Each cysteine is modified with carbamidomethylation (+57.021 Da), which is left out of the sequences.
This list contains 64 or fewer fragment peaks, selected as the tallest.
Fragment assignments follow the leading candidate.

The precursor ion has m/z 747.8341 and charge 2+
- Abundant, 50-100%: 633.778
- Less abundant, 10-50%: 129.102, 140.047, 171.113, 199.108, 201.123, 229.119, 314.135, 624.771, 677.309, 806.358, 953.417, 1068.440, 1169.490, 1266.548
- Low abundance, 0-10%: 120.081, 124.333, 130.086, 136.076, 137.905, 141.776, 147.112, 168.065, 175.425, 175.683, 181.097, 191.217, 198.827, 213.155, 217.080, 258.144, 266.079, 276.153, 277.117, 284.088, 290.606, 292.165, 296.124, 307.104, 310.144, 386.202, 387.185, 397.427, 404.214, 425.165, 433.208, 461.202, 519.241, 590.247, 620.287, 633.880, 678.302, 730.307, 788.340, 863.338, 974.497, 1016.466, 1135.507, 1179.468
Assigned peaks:
  120.081 imm. F
  129.102 y1-H2O
  130.086 y1-NH3
  147.112 y1
  171.113 int(PT-CO)
  181.097 int(PT-H2O)
  199.108 int(PT)
  201.123 a2
  217.080 int(TD)
  229.119 b2
  258.144 y2-H2O
  276.153 y2
  277.117 int(FE)
  296.124 int(PTD-H2O)
  314.135 int(PTD)
  386.202 y3-H2O
  387.185 y3-NH3
  404.214 y3
  461.202 int(PTDF)
  519.241 y4
  590.247 int(PTDFE)
  620.287 y5
  624.771 y11-H2O²⁺
  633.778 y11²⁺
  677.309 y6
  788.340 y7-H2O
  806.358 y7
  953.417 y8
  1068.440 y9
  1169.490 y10
  1266.548 y11
Best hit: VEPTDFEGTDQEK (99%)
Monoisotopic mass: 1493.6522 Da; Share of listed intensity explained: 84%; Bond coverage: 11 of 12; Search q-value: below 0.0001; Species: Nematostella vectensis

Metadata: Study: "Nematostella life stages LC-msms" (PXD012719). The biological material was derived from Nematostella vectensis. The peptides result from digestion with trypsin. Fragmentation was carried out by HCD, with Q Exactive as the instrument.